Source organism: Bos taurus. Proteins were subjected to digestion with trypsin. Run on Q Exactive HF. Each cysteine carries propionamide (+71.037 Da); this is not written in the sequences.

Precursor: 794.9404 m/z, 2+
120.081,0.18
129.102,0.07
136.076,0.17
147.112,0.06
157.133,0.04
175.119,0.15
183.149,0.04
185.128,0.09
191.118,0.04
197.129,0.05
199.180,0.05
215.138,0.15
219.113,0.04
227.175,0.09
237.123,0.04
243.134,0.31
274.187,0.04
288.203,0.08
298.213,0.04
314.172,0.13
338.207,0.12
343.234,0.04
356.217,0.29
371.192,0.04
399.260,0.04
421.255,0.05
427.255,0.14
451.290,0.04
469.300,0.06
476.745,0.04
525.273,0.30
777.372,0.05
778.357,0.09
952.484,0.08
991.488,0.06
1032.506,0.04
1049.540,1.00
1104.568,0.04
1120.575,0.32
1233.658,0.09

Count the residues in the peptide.
A total of 13 residues.

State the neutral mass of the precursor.
It comes to 1587.866 Da, via (m/z − 1.00728) × 2.

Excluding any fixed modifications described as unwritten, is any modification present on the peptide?
Modifications to report: none.

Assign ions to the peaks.
175.119 = y1 | 288.203 = y2 | 952.484 = y7 | 476.745 = y7^2 | 1049.540 = y8 | 525.273 = y8^2 | 1120.575 = y9 | 1233.658 = y10 | 243.134 = b2 | 356.217 = b3 | 469.300 = b4 | 1032.506 = y8-NH3 | 338.207 = b3-H2O | 451.290 = b4-H2O | 215.138 = a2 | 157.133 = internal-LA-CO | 185.128 = internal-LA | 199.180 = internal-IL-CO | 227.175 = internal-IL | 298.213 = internal-LLA | 120.081 = imm(F) | 136.076 = imm(Y)

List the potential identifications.
EILLAPPQFYEIR, almost certain, 99%